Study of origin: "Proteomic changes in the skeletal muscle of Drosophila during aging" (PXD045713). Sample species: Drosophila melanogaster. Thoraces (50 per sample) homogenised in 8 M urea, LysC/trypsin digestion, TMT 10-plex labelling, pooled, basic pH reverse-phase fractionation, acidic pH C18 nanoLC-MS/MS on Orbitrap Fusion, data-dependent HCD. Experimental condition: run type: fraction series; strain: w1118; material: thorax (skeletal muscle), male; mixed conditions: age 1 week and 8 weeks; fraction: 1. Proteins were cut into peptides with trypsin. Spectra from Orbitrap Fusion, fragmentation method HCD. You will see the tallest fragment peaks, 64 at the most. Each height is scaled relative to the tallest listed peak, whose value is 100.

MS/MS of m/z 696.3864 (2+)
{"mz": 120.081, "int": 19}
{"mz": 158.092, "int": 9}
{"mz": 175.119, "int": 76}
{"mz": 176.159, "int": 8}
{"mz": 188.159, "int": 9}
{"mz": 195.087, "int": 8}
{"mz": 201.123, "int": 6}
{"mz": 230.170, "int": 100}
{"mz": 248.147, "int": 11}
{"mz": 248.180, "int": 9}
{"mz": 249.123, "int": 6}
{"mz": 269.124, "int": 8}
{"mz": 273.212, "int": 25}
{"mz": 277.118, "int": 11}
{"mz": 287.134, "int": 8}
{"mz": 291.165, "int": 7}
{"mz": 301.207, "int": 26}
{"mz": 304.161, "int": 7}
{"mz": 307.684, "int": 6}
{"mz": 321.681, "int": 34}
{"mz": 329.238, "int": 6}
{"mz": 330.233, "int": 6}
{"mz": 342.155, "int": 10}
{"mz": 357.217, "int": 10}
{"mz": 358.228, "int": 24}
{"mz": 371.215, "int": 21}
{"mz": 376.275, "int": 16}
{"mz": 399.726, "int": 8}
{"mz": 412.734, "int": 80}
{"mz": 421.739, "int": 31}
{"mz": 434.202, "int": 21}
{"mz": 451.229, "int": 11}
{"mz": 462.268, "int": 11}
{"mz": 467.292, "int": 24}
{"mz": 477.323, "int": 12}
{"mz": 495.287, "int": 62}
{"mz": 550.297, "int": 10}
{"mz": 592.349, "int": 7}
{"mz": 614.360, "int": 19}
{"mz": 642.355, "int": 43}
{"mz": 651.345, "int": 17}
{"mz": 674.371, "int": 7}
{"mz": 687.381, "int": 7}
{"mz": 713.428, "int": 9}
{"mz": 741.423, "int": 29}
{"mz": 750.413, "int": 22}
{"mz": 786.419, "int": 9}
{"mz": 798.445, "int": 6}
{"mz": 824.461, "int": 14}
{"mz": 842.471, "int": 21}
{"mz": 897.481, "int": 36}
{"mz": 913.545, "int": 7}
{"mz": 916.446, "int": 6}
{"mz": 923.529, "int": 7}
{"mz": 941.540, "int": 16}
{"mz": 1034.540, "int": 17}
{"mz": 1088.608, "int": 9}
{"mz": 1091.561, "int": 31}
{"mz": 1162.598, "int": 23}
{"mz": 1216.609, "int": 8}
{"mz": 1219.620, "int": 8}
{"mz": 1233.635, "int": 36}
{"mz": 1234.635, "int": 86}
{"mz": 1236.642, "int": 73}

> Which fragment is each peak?
120.08 -> imm. F; 158.09 -> y1-NH3+; 175.12 -> y1+; 195.09 -> internal GH; 201.12 -> internal VT; 230.17 -> whole tag; 249.12 -> internal FE-CO; 273.21 -> a1+; 277.12 -> internal FE; 287.13 -> y2-NH3+; 301.21 -> b1+; 304.16 -> y2+; 330.23 -> a2+; 342.16 -> internal GHF; 358.23 -> b2+; 371.22 -> b5++; 412.73 -> b6-H2O++; 421.74 -> b6++; 434.20 -> y3-NH3+; 451.23 -> y3+; 462.27 -> b7-H2O++; 467.29 -> a3+; 495.29 -> b3+; 550.30 -> y4+; 614.36 -> a4+; 642.36 -> b4+; 651.35 -> y5+; 687.38 -> parent-H2O++; 713.43 -> a5+; 741.42 -> b5+; 750.41 -> y6+; 824.46 -> b6-H2O+; 842.47 -> b6+; 897.48 -> y7+; 913.55 -> a7+; 923.53 -> b7-H2O+; 941.54 -> b7+; 1034.54 -> y8+; 1088.61 -> b8+; 1091.56 -> y9+

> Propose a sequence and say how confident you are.
(tmt)-AGHFVTVFER
Assignment confidence: very strong